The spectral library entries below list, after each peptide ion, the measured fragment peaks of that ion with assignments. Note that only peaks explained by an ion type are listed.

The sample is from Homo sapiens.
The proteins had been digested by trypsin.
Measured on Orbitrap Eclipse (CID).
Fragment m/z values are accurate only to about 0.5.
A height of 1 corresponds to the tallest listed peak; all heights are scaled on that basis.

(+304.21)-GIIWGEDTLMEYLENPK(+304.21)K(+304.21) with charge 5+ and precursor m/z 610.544
<pre>
913.65 0.072 [b13^2]
857.09 0.117 [b12^2]
848.14 0.072 [b12-H2O^2]
831.71 0.072 [b5]
821.34 0.495 [y15^3]
774.57 0.158 [b4]
759.54 0.359 [y14^3]
710.95 0.091 [b10^2]
645.32 0.075 [b9^2]
589.47 0.231 [b3 13C]
588.50 1.000 [b3]
587.47 0.463 [y9^3]
490.96 0.927 [y3^2]
475.29 0.213 [b2]
451.35 0.220 [y1]
</pre>
Certainty: confident, 99%

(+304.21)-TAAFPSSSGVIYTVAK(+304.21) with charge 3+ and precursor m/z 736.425
<pre>
879.18 0.301 [b15^2]
843.65 0.087 [b14^2]
834.69 1.000 [b14-H2O^2]
794.10 0.086 [b13^2]
785.09 0.078 [b13-H2O^2]
743.60 0.024 [b12^2]
696.37 0.013 [b4 13C]
695.45 0.032 [b4]
661.98 0.050 [b11^2]
605.52 0.039 [b10^2]
523.33 0.088 [y2 13C]
522.35 0.461 [y2]
452.28 0.029 [y1 13C]
451.32 0.137 [y1]
</pre>
Certainty: confident, 99%

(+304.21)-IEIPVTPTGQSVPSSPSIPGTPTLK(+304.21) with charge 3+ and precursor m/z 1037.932
<pre>
1797.87 0.069 [b15]
1586.80 0.182 [y13 13C]
1585.82 0.358 [y13]
1527.78 0.463 [b12 13C]
1526.81 0.875 [b12]
1508.74 0.050 [b12-H2O]
1340.63 0.057 [b10]
1315.74 0.126 [y10 13C]
1314.69 0.263 [y10]
1226.79 0.149 [y22^2]
1175.82 0.079 [b21^2]
1155.67 0.050 [b8]
1128.39 0.093 [y20^2]
1078.20 0.115 [y19^2]
1018.54 0.273 [y7 13C]
1017.59 1.000 [y7]
999.56 0.051 [y7-H2O]
958.56 0.149 [b6 13C]
957.55 0.372 [b6]
890.54 0.048 [b15-H2O^2]
857.53 0.059 [b5 13C]
856.54 0.265 [b5]
793.38 0.741 [y13^2]
784.49 0.082 [y13-H2O^2]
762.47 0.225 [y4]
755.02 0.637 [b12-H2O^2]
670.99 0.071 [b10^2]
661.47 0.070 [b3 13C]
660.41 0.352 [b3]
658.00 0.120 [y10^2]
564.36 0.081 [y2]
547.29 0.052 [b2]
509.38 0.356 [y7^2]
451.33 0.102 [y1]
</pre>
Certainty: confident, 99%